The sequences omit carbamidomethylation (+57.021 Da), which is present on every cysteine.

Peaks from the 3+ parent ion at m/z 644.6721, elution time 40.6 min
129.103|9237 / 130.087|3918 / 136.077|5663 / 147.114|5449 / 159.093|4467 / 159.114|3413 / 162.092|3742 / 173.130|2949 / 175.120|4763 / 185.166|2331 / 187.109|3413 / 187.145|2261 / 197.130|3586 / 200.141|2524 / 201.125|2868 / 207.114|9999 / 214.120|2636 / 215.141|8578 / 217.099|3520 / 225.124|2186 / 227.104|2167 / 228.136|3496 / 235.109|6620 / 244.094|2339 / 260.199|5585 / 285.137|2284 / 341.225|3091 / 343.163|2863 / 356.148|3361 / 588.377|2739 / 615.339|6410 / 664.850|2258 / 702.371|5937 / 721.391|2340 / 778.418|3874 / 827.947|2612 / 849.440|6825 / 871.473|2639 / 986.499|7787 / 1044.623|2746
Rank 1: unknown

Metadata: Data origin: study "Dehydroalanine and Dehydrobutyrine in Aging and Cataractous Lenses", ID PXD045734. The sample comes from Homo sapiens. Digestion enzyme: trypsin. Which instrument and fragmentation? Q Exactive and HCD.